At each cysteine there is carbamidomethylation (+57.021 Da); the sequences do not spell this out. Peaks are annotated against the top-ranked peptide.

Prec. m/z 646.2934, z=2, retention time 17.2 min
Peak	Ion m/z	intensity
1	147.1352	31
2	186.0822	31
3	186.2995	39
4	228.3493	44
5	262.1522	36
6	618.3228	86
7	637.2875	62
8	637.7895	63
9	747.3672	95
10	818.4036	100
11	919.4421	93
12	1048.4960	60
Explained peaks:
818.4036  y7
747.3672  y6
618.3228  y5
637.7895  prec-H2O 2+ M+1
637.2875  prec-H2O 2+
1048.4960  y9
Sequence: ENETAEGEEKR
Assignment confidence: 99%
Modified residues: none | Formula: C50H82N16O24 | Calculated mass: 1290.5688 Da | Matched intensity: 63% | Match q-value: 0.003 | Taxon: Mus musculus | Termini: one end was not made by the enzyme

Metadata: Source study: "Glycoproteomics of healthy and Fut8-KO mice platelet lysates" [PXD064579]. Derived from Mus musculus. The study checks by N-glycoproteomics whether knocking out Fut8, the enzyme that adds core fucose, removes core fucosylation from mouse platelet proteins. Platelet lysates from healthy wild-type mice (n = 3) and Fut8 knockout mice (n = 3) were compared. Recorded for this sample: material: platelet lysate; extract: HILIC glycopeptide enrichment of tryptic peptides. Digestion of the proteins employed trypsin. The instrument in this experiment was Orbitrap Exploris 480; ions were fragmented by HCD.